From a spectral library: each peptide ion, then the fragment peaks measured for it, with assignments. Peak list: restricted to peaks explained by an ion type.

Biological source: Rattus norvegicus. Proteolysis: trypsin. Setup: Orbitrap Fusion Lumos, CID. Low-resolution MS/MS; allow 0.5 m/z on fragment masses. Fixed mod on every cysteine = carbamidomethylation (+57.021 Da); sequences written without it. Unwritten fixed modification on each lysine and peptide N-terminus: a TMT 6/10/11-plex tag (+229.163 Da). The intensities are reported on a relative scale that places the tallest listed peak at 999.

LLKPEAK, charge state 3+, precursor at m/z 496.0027
315.22 67 a1
343.23 175 b1
376.20 130 y1
377.25 38 y1 M+1
407.30 999 b3^2
447.25 266 y2
448.14 48 y2 M+1
456.25 117 b2
457.37 40 b2 M+1
515.93 266 y5^2
520.31 333 b5^2
555.98 83 b6^2
572.58 462 y6^2
576.45 53 y3
673.37 662 y4
674.34 118 y4 M+1
813.59 36 b3
Estimated confidence: 99%

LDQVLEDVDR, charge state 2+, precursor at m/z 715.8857
343.29 112 b1
389.23 467 y3
458.29 601 b2
504.21 200 y4
586.34 184 b3
633.44 116 y5
685.44 240 b4
706.98 999 p-18^2
798.51 184 b5
845.59 136 y7
927.53 284 b6
973.53 350 y8
1042.55 961 b7
1088.53 204 y9
1256.66 550 b9
Estimated confidence: 99%

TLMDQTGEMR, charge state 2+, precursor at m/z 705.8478
303.19 32 a1
306.13 304 y2
331.28 82 b1
416.24 26 a2
444.28 52 b2
575.31 90 b3 or y5-18
593.37 65 y5
690.42 999 b4
696.91 420 p-18^2
721.37 575 y6
722.17 63 y6 M+1
818.51 120 b5
836.29 87 y7
919.47 98 b6
967.45 75 y8
976.43 59 b7
1080.53 188 y9
1105.56 569 b8
1106.57 29 b8 M+1
1236.58 105 b9
Estimated confidence: 99%

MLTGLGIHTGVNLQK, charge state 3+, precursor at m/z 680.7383
376.22 301 y1
377.32 42 y1 M+1
504.40 156 y2
505.35 47 y2 M+1
527.00 273 b8^2
563.53 223 y8^2
577.52 222 b9^2
597.03 136 b10-18^2
606.10 151 b10^2
617.40 126 y3
632.44 63 b4
646.39 55 b11-18^2
655.54 327 b11^2
674.99 999 p-18^3
712.28 101 b12^2
731.45 223 y4
732.41 114 y4 M+1
802.47 82 b6
830.50 55 y5
833.26 408 b14^2
887.57 235 y6
888.55 85 y6 M+1
915.63 205 b7
916.59 100 b7 M+1
988.56 142 y7
989.55 57 y7 M+1
1052.64 57 b8
Estimated confidence: 99%